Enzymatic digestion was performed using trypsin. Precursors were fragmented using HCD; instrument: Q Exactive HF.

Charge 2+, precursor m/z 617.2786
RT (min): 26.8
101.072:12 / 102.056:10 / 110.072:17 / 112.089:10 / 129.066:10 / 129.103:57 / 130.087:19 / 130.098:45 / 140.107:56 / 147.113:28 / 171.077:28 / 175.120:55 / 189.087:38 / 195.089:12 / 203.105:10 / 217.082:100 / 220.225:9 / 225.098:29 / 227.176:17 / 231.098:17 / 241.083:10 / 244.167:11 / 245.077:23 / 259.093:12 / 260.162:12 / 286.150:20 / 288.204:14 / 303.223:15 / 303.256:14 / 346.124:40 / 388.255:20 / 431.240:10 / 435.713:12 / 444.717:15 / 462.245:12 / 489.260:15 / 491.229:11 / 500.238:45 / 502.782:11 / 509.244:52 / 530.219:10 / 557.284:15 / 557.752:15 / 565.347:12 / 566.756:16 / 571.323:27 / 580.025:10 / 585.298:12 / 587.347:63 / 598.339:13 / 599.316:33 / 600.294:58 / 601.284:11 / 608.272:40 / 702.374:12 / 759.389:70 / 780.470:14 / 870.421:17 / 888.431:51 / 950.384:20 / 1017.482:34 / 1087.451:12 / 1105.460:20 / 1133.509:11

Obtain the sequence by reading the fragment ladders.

The neutral mass is 1232.543 Da for the 2+ precursor at m/z 617.2786.

Start at 19.018 (water plus a proton) and follow the y series from the C-terminus:
y1 147.113: +128.095 = K
y? 587.347: +440.234 = residues not identified by this step
y? 702.374: +115.027 = D
y? 759.389: +57.015 = G
y? 888.431: +129.042 = E
y? 1017.482: +129.051 = E
MH+ minus the last y ion: 216.07 = a gap that fits D + T, or E + S (order open)

b series read N-terminus first; origin at a proton (1.007):
b2 217.082: +216.075 = a gap that fits C + L/I, or D + T, or E + S (order open)
b3 346.124: +129.042 = E
b? 950.384: +604.260 = residues not identified by this step
b? 1087.451: +137.067 = H
End of the b ladder to MH+ - H2O: 128.09 = K

Given the precursor mass, the b ion at 950.384 and the y ion at 587.347 break bonds that are 303.17 apart: a gap that fits F + R (order open)

From these steps alone: <gap 216.075>EEGD<gap 303.17>HK.

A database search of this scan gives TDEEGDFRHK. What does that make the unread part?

- TD: calculated 216.075, observed 216.075
- FR: calculated 303.170, observed 303.17
Peptide mass: 1232.542 Da (calculated).

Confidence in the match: 98%
Ions assigned: 102.056 imm. E; 110.072 imm. H; 112.089 imm. R-NH3; 129.103 y(1)-H2O+; 130.087 y(1)-NH3+; 147.113 y(1)+; 189.087 a(2)+; 217.082 b(2)+; 231.098 internal EE-CO; 241.083 internal EE-H2O; 245.077 internal DE; 259.093 internal EE; 346.124 b(3)+; 435.713 y(7)-H2O++; 444.717 y(7)++; 500.238 y(8)-H2O++; 509.244 y(8)++; 557.752 y(9)-H2O++; 566.756 y(9)++; 587.347 y(4)+; 608.272 p-H2O++; 702.374 y(5)+; 759.389 y(6)+; 870.421 y(7)-H2O+; 888.431 y(7)+; 950.384 b(8)+; 1017.482 y(8)+; 1087.451 b(9)+